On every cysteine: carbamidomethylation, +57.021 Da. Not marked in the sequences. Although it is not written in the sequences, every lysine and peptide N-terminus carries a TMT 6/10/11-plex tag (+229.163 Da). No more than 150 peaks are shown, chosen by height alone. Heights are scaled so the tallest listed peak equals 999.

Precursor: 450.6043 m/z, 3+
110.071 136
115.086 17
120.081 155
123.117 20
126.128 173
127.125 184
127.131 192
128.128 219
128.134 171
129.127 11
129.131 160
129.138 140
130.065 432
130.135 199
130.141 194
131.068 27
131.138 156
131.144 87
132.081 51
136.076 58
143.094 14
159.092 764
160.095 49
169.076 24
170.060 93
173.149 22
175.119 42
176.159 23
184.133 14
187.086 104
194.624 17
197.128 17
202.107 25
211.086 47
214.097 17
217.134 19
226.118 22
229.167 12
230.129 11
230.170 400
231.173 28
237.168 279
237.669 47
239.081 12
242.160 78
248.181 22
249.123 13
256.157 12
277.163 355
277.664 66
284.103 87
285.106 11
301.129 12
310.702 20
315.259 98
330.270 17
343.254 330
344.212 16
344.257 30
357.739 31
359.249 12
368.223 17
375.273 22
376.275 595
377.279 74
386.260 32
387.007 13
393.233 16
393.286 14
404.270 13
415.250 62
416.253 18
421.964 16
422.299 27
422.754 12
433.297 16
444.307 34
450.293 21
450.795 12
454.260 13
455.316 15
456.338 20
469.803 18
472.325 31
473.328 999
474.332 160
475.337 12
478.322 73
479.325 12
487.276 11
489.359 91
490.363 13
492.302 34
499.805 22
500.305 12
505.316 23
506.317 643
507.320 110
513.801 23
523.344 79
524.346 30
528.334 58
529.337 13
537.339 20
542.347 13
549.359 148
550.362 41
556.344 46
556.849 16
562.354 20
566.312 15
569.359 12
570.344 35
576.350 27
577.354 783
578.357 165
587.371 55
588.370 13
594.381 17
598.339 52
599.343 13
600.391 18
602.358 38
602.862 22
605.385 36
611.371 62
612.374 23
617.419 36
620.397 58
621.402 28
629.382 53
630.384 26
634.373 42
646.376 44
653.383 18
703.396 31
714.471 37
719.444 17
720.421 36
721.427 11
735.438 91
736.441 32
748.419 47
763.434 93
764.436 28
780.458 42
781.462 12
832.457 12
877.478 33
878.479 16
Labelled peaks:
126.128,reporter
127.125,reporter
127.131,reporter
128.128,reporter
128.134,reporter
129.127,reporter
129.131,reporter
129.138,reporter
130.135,reporter
130.141,reporter
131.138,reporter
131.144,reporter
136.076,imm(Y)
159.092,imm(W)
160.095,imm(W) 13C
230.170,cleaved tag
231.173,cleaved tag 13C
237.168,y2++
237.669,y2++ 13C
301.129,int(WN)
315.259,a1+
343.254,b1+
344.257,b1+ 13C
359.249,y1-NH3+
376.275,y1+
377.279,y1+ 13C
455.316,y2-H2O+
473.328,y2+
474.332,y2+ 13C
475.337,y2+ 13C2
478.322,a2+
479.325,a2+ 13C
506.317,b2+
507.320,b2+ 13C
549.359,a3+
550.362,a3+ 13C
569.359,y3-H2O+
570.344,y3-NH3+
577.354,b3+
578.357,b3+ 13C
587.371,y3+
588.370,y3+ 13C
735.438,a4+
736.441,a4+ 13C
763.434,b4+
764.436,b4+ 13C
877.478,b5+
878.479,b5+ 13C
Call: LYAWNPK
Estimated confidence: 99%
Other possibilities: n/a
Error: +0.1 ppm | Explained intensity: 68% | Backbone bonds with an ion: 6 of 6 | Organism: Mus musculus

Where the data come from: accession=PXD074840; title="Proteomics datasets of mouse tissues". Biological source: Mus musculus. Sample conditions: strain: C57BL/6N; sex: male and female mixed in TMT set. The digesting enzyme was trypsin. Fragment spectra were generated by HCD and measured on Orbitrap Exploris 240.